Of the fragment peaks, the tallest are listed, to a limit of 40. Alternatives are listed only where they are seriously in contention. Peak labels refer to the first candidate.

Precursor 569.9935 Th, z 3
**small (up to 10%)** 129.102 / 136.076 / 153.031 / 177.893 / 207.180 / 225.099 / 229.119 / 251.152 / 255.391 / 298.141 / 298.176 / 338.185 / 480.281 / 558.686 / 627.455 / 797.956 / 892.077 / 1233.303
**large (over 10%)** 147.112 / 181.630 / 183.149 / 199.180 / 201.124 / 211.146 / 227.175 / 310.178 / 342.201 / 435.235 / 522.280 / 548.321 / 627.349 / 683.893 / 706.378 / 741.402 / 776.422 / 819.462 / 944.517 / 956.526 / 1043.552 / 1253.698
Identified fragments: y1-H2O = 129.102 | immonium Y = 136.076 | y1 = 147.112 | IP-CO internal = 183.149 | a2 = 199.180 | LS internal = 201.124 | IP internal = 211.146 | SH internal = 225.099 | b2 = 227.175 | ID internal = 229.119 | HI internal = 251.152 | PEA internal = 298.141 | PLS internal = 298.176 | y2 = 310.178 | LSH internal = 338.185 | b3 = 342.201 | PLSH internal = 435.235 | y4 = 480.281 | y9++ = 522.280 | PLSHI internal = 548.321 | y11++ = 627.349 | y12++ = 683.893 | y6 = 706.378 | y13++ = 741.402 | y14++ = 797.956 | y7 = 819.462 | y8 = 956.526 | y9 = 1043.552 | y11 = 1253.698
Leading candidate: LIDIPLSHIPEAVYK, probability 99%
Monoisotopic mass: 1706.9607 Da
Precursor error: -1.2 ppm
Intensity explained: 84%
Cleavages seen: 11 of 14
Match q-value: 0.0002
Measured neutral mass: 1706.959 Da

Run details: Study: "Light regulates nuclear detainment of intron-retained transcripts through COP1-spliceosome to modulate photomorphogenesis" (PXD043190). organism=Arabidopsis thaliana. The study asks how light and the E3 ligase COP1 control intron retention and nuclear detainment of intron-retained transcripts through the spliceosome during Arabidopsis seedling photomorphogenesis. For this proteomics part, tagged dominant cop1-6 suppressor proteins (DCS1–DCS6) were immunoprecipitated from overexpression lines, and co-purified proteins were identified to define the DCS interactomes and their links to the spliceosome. Sample conditions: genotype: DCS3 overexpression (HA tag); treatment: immunoprecipitation bait DCS3 (HA tag). Digestion protease: trypsin. Acquisition details: instrument Orbitrap Fusion, fragmentation HCD.